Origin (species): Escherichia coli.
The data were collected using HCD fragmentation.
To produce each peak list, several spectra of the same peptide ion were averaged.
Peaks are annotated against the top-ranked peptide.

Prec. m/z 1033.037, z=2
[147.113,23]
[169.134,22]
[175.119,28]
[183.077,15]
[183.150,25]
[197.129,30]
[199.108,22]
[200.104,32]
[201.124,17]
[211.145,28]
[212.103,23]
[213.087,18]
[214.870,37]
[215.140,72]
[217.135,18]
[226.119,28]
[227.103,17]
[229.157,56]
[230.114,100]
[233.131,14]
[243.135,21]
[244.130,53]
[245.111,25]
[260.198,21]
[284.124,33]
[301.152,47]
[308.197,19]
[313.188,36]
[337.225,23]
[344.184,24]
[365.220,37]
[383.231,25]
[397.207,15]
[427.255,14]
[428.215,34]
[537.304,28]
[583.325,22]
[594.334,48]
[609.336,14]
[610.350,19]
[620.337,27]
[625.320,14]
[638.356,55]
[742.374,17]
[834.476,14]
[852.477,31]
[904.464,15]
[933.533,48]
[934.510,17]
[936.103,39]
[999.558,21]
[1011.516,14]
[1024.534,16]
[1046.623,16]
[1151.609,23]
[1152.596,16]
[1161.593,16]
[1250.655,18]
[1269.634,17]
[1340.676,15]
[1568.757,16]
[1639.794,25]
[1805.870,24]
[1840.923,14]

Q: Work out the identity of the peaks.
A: y1 147.113; y2 260.198; y3 397.207; y11 1269.634; y12 1340.676; y14 1568.757; y15 1639.794; b2 200.104; b3 313.188; b10 1024.534; b17 1805.870; b2-NH3 183.077; b6-H2O 594.334

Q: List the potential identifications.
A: AQLLADLADLDVLSTEDLK and a sodium ion in place of a proton (+21.982 Da), position not fixed by the fragments - 0.99